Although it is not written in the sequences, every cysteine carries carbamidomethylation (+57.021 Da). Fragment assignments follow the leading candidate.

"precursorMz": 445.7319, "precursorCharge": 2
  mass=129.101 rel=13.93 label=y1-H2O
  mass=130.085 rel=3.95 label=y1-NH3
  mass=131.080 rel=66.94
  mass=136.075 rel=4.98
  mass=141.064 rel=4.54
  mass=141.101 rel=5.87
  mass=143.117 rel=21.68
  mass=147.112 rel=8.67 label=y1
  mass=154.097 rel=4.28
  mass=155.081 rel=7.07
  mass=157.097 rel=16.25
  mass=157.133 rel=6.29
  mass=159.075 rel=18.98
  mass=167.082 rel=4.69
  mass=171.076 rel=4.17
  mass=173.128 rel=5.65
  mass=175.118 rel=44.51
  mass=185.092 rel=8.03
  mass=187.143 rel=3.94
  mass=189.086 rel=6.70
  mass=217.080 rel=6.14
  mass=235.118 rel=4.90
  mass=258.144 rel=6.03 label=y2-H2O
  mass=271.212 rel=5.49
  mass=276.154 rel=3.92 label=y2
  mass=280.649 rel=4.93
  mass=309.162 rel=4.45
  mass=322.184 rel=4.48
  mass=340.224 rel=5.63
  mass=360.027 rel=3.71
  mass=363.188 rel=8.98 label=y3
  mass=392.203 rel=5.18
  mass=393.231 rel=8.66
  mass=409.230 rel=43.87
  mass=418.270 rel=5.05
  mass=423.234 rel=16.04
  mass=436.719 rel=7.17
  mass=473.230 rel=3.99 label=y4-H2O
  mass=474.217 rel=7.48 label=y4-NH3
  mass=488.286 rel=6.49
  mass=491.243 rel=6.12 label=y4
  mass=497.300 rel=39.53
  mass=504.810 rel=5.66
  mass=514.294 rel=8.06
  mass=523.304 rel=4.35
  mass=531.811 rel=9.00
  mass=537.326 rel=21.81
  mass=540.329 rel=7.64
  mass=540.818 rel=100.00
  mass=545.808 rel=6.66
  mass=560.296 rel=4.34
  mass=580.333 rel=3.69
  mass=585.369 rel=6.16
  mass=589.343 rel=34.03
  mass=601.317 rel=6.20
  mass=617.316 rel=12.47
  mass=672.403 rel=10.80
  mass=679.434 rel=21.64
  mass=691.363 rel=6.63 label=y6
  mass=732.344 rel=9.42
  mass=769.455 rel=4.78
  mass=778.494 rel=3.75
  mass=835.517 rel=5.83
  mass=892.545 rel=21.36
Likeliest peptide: QASLQSEK [very likely, 90%]
Molecular formula: C36H63N11O15
Theoretical neutral mass: 889.4505 Da
Explained intensity: 9%
Cleavages seen: 5 of 7
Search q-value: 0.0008
Precursor neutral mass: 889.449 Da
Residues the ladder does not order: Q1-A2, S3-L4

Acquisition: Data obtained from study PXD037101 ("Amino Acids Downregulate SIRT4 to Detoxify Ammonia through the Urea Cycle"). Organism: Mus musculus. Sample conditions: material: liver; extract: carbamyl-lysine peptide immunoenrichment. For digestion, trypsin was used. Note that the data were acquired on Orbitrap Fusion Lumos with HCD fragmentation.